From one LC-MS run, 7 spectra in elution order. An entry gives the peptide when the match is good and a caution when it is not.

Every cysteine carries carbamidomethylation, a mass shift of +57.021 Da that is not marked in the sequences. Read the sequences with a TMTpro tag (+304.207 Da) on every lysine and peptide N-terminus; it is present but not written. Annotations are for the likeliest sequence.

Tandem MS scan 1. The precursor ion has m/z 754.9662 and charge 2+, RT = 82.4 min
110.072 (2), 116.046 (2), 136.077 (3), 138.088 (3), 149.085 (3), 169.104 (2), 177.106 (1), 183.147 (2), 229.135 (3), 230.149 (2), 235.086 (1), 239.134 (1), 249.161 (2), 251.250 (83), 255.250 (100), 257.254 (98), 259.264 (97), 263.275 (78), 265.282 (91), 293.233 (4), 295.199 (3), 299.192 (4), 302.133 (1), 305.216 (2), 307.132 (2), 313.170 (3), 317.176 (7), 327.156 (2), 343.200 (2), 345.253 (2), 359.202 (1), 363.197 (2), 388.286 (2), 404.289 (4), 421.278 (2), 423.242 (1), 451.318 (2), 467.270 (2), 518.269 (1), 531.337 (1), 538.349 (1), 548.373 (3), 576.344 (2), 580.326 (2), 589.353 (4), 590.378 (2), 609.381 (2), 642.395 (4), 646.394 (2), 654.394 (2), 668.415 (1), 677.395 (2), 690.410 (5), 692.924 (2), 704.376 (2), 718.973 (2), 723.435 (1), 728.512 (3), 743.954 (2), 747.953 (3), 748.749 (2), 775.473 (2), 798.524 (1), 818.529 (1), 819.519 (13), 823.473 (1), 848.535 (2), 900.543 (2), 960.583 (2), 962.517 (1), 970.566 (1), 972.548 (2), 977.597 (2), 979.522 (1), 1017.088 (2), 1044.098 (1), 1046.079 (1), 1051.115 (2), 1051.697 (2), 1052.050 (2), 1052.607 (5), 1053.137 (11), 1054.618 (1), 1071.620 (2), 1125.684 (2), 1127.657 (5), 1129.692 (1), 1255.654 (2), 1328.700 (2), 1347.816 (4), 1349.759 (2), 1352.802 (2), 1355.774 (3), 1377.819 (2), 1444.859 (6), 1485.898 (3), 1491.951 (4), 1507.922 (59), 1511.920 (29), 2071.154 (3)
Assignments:
mz,ion
404.289,b1
451.318,y1
538.349,y2
589.353,b3
609.381,y3
690.410,b4
819.519,y5
900.543,b6
960.583,y7-NH3
977.597,y7
Best match: VQGTPLASK
How sure: 90%
Error: -2.7 ppm | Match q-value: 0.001 | Precursor neutral mass: 1507.918 Da

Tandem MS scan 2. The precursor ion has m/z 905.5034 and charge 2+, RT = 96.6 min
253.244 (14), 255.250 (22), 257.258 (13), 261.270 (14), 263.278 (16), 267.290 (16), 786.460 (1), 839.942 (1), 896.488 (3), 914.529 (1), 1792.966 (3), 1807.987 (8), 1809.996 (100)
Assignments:
mz,ion
786.460,y4
896.488,b6
914.529,y5
1809.996,precursor
Best match: NGSSFVQTSFK
How sure: 60%
Precursor neutral mass: 1808.992 Da

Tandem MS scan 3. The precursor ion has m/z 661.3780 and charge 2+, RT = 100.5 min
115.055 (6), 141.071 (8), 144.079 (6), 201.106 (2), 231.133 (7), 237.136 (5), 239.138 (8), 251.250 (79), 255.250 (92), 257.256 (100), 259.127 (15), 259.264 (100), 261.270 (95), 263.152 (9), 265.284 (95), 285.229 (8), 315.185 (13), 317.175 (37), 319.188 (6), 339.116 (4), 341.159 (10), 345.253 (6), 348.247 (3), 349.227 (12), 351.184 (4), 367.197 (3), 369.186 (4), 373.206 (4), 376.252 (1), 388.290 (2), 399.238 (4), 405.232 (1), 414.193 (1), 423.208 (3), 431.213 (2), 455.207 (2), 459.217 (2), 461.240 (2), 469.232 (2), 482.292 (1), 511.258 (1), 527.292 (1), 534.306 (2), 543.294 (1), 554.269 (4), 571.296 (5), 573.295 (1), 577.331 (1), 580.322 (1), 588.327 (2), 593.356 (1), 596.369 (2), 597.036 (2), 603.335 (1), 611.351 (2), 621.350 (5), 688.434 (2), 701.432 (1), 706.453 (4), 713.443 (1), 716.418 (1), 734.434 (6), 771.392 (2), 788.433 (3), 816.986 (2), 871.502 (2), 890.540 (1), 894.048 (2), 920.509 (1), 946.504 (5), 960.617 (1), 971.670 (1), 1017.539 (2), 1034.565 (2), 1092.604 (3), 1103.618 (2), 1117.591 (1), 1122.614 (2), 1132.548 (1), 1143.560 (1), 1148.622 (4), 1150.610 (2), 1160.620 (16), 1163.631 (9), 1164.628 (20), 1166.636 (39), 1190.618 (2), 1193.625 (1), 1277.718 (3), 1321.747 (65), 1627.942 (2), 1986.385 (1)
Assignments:
mz,ion
376.252,b1
571.296,y5-NH3
588.327,y5
593.356,a4
603.335,b4-H2O
621.350,b4
716.418,b5-H2O
734.434,b5
788.433,y7
920.509,b6
946.504,y9
1034.565,b8
1321.747,precursor
Best match: AGTSIWGGLR
How sure: 90%
Error: -4.6 ppm | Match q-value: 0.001 | Precursor neutral mass: 1320.741 Da

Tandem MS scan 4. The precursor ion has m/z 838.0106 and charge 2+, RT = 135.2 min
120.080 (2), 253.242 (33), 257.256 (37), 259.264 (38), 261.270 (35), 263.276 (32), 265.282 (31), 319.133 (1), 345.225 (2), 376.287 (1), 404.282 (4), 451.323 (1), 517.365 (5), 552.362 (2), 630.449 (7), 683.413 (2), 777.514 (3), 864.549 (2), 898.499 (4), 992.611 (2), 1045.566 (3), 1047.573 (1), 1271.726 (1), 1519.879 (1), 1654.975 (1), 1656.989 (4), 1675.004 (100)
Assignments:
mz,ion
120.080,imm F
376.287,a1
404.282,b1
451.323,y1
517.365,b2
552.362,y2
630.449,b3
683.413,y3
777.514,b4
864.549,b5
898.499,y5
992.611,b6
1045.566,y6
1271.726,y8
1675.004,precursor
Best match: VLIFSQMTK
How sure: 90%
Error: +1.9 ppm | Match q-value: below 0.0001 | Precursor neutral mass: 1674.007 Da

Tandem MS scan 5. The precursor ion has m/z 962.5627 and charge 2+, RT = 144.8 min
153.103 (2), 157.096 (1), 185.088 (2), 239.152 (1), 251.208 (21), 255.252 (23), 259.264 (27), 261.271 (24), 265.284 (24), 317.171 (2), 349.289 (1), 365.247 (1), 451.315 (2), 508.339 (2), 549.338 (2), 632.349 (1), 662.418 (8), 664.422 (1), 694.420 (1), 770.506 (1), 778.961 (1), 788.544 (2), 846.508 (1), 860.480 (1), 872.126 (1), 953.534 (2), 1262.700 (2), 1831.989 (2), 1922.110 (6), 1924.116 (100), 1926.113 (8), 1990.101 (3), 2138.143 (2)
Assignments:
mz,ion
451.315,y1
508.339,y2
549.338,b2
662.418,b3
694.420,y3
846.508,b5
1262.700,y9
1924.116,precursor
Best match: MLLPSSSPLWGK
How sure: 90%
Error: -2.1 ppm | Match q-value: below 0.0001 | Precursor neutral mass: 1923.111 Da

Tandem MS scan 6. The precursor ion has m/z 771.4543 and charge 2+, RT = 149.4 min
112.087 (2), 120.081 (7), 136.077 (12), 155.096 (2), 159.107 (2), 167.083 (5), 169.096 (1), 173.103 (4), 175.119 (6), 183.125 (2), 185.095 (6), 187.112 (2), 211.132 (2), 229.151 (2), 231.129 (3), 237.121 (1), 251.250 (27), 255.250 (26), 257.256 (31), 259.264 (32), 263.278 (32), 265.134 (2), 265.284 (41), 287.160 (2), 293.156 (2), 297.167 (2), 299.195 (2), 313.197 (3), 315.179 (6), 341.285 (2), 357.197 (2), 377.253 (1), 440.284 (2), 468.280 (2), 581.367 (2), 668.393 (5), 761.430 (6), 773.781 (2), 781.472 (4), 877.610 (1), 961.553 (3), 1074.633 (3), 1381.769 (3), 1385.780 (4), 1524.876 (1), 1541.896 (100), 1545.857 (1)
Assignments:
mz,ion
112.087,imm R-NH3
120.081,imm F
136.077,imm Y
175.119,y1
440.284,a1
468.280,b1
581.367,b2
668.393,b3
761.430,y7
781.472,b4
961.553,y9
1074.633,y10
1541.896,precursor
Best match: YLSLPSVVFGR
How sure: 90%
Error: +0.2 ppm | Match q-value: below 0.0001 | Precursor neutral mass: 1540.894 Da

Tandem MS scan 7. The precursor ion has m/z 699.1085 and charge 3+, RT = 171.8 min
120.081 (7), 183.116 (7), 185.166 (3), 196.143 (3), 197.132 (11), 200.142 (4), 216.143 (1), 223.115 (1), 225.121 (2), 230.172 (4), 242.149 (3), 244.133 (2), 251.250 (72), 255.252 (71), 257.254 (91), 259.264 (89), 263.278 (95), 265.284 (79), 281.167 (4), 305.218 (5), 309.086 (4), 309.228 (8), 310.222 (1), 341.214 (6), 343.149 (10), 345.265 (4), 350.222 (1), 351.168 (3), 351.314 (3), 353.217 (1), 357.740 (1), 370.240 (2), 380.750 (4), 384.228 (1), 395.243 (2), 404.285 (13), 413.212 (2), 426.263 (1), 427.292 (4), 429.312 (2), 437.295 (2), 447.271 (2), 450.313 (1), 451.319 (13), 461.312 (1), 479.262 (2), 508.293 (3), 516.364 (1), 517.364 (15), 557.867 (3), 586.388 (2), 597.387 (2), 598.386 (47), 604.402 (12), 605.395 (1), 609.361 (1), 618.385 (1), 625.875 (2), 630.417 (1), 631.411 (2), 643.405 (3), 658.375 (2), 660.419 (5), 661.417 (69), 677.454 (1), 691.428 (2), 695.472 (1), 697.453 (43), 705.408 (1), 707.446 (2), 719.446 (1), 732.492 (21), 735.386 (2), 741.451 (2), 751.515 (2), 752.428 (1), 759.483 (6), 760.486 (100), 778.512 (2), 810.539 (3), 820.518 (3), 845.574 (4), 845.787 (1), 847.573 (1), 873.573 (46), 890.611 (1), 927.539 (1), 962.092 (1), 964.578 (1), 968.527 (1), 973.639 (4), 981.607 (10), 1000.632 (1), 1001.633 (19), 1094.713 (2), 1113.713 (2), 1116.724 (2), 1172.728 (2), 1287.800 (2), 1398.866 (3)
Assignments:
mz,ion
120.081,imm F
404.285,b1
413.212,QLGN internal
451.319,y1
517.364,b2
586.388,b3-H2O
598.386,y2
604.402,b3
643.405,b4-H2O
661.417,b4
697.453,y3
732.492,a5
760.486,b5
810.539,y4
845.574,a6
873.573,b6
964.578,y6-NH3
973.639,a7
981.607,y6
1001.633,b7
1398.866,b11
Best match: VISGVLQLGNIVFK
How sure: 99%
Error: -1.2 ppm | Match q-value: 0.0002 | Precursor neutral mass: 2094.304 Da

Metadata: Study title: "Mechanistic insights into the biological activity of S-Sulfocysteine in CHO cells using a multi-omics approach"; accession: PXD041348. The biological material was derived from Cricetulus griseus. Conditions of this sample: run type: fraction series; strain: CHO-K1 GS; material: cells; extract: tryptic peptides, high pH reversed-phase fraction; fraction: fraction 4. Proteolytic enzyme: trypsin. For these measurements the instrument was timsTOF Pro.